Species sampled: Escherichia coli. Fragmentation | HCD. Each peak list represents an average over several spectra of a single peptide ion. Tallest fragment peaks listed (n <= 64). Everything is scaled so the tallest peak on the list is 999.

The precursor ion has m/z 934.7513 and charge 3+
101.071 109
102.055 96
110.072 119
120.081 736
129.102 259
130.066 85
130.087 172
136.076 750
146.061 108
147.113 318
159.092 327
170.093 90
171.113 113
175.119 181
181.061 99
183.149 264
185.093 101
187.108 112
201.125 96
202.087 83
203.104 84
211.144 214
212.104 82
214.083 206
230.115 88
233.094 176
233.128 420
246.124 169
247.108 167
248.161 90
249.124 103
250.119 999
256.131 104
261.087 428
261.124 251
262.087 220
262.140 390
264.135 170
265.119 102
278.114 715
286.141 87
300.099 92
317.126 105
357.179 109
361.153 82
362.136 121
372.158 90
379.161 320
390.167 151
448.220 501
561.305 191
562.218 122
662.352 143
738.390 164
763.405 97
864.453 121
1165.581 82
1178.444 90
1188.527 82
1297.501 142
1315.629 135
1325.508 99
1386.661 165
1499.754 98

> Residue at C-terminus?
Lysine, i.e. K.

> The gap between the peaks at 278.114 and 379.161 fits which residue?
With a residue mass of 101.048, threonine (T) matches the gap of 101.047.

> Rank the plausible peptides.
NYTPYEGDESFLAGATEATTTLWDK plus a sodium ion in place of a proton (+21.982 Da), site not determined
Posterior probability: 0.99

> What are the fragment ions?
- 102.055: immonium E
- 120.081: immonium F
- 129.102: y1-H2O
- 130.087: y1-NH3
- 136.076: immonium Y
- 147.113: y1
- 159.092: immonium W
- 185.093: int. TT-H2O
- 203.104: int. TT
- 212.104: int. GAT-H2O
- 230.115: int. GAT
- 233.128: int. PY-CO
- 247.108: int. YT-H2O
- 250.119: a2
- 261.087: b2-NH3
- 261.124: int. PY
- 262.140: y2
- 265.119: int. YT
- 278.114: b2
- 361.153: b3-H2O
- 362.136: b3-NH3
- 372.158: int. PYE-H2O
- 379.161: b3
- 390.167: int. PYE
- 448.220: y3
- 561.305: y4
- 562.218: int. PYEGD
- 662.352: y5
- 763.405: y6
- 864.453: y7
- 1315.629: y12
- 1386.661: y13
- 1499.754: y14

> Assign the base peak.
Ion a2 is the peak at m/z 250.119: the first 2 residues (NY), charge 1+, minus CO.

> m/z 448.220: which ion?
You are looking at y3 at m/z 448.220, which corresponds to the last 3 residues (WDK), charge 1+.

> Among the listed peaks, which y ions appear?
y1, y2, y3, y4, y5, y6, y7, y12, y13 and y14.